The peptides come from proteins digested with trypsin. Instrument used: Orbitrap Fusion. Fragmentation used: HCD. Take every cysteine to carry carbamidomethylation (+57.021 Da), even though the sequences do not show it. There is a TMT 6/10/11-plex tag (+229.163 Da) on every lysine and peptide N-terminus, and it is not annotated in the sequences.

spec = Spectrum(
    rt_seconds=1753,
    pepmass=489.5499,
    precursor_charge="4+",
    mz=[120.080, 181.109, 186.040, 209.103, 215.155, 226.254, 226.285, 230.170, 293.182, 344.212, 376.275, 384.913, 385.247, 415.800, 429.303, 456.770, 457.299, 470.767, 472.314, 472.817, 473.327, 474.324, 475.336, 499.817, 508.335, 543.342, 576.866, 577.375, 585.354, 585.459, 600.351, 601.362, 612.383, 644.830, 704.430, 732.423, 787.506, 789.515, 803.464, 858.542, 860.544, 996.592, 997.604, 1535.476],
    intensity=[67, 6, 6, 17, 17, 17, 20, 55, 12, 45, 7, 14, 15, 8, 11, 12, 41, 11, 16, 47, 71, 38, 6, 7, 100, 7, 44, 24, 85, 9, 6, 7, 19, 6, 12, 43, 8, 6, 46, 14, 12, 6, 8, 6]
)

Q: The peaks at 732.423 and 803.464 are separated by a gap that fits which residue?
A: With a residue mass of 71.037, alanine (A) matches the gap of 71.041.

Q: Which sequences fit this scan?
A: NIQFAHANKPK - very strong, 99%

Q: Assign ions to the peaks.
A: F immonium = 120.080 | internal AH-CO = 181.109 | internal AH = 209.103 | intact tag = 230.170 | b1 = 344.212 | y1 = 376.275 | y6+++ = 384.913 | y6+++ 13C = 385.247 | y3++ = 415.800 | a2 = 429.303 | b2 = 457.299 | b6++ = 470.767 | y4++ = 472.817 | y2 = 473.327 | y5++ = 508.335 | internal ANK = 543.342 | y6++ = 576.866 | b3 = 585.354 | y7++ = 612.383 | a4 = 704.430 | b4 = 732.423 | b5 = 803.464

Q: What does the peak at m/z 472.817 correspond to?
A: The m/z 472.817 peak is y4++, meaning the last 4 residues (NKPK), charge 2+.